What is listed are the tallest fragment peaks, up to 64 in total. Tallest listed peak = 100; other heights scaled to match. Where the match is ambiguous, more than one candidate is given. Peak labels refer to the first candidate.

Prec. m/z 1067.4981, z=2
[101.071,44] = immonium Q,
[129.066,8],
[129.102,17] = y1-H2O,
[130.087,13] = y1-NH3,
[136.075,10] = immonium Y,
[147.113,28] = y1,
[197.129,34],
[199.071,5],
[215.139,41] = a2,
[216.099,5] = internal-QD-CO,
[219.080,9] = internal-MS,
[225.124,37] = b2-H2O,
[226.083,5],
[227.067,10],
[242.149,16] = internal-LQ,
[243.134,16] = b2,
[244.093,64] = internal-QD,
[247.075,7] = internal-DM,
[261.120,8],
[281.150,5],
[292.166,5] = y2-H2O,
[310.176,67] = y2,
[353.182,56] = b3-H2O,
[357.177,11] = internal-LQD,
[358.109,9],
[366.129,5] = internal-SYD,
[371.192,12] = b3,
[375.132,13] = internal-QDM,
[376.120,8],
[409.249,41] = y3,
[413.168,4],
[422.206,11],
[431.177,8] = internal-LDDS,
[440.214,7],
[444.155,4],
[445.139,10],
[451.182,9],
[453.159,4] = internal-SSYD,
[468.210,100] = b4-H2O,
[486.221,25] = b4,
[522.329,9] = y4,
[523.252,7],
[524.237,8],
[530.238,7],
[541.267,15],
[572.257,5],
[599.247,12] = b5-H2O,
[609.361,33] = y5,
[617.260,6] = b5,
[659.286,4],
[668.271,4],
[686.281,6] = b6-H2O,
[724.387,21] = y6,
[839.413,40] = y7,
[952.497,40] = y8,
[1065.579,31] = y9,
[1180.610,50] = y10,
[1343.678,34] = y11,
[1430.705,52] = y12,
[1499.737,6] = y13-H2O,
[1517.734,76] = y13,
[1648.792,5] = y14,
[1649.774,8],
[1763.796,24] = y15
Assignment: ELQDMSSYDLLDDSIVYK
ID confidence: almost certain
Modifications: none
Calculated monoisotopic mass: 2132.9824 Da
Intensity explained: 85%
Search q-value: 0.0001
Species: Bacillus subtilis
Precursor neutral mass: 2132.982 Da

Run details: Taxonomy: Bacillus subtilis subsp. subtilis str. 168. Sample conditions: strain: 168. Digestion was done with trypsin. The instrument used was Q Exactive.